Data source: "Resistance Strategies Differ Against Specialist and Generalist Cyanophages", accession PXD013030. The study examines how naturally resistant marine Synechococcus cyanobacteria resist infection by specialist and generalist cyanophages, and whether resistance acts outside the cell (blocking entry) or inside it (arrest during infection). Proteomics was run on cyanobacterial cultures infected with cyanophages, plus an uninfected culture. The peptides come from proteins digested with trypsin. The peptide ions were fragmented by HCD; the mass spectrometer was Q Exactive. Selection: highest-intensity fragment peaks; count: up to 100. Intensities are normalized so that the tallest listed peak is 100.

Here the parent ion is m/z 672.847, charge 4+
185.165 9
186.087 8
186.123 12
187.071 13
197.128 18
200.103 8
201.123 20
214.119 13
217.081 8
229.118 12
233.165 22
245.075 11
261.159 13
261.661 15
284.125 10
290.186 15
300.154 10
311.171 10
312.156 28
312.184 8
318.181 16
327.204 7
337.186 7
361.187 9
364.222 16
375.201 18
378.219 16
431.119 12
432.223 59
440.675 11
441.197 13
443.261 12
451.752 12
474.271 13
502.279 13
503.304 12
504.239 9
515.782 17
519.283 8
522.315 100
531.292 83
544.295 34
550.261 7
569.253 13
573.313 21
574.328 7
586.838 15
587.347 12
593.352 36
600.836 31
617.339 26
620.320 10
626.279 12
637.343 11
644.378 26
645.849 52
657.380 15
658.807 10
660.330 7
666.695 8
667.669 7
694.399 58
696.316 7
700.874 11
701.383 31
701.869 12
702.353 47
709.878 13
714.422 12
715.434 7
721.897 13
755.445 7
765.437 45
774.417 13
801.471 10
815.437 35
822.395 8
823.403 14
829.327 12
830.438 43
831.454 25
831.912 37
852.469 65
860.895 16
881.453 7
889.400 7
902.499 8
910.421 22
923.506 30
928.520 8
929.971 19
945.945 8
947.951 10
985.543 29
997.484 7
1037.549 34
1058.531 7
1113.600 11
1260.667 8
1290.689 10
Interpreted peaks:
y4 522.32
b4 531.29
y8 852.47
b3 432.22
y6 694.40
y13++ 645.85
y7 765.44
b7 830.44
y16++ 831.91
y5 593.35
y10 1037.55
y9 923.51
int(PVD) 312.16
y12++ 617.34
b5 644.38
y18++ 929.97
int(PV) 197.13
b2 318.18
a2 290.19
y4++ 261.66
y16-NH3++ 823.40
int(EPVD) 441.20
y14++ 709.88
int(GE) 187.07
int(PVDEQ) 569.25
int(NV) 214.12
int(FNVL) 474.27
int(NV-CO) 186.12
int(PVDEQG) 626.28
y14-H2O++ 700.87
int(DE) 245.08
int(LGE) 300.15
int(PVN) 311.17
y13 1290.69
int(GEP) 284.13
y18+++ 620.32
int(FNV) 361.19
int(DE-CO) 217.08
int(QG) 186.09
y10++ 519.28
int(NVL) 327.20
y17++ 881.45
ID: (+57.02)-IFNVLGEPVDEQGPVNASATAPIHR
Estimated probability: 70%
Lower-ranked matches: nothing close
Precursor neutral mass: 2687.359 Da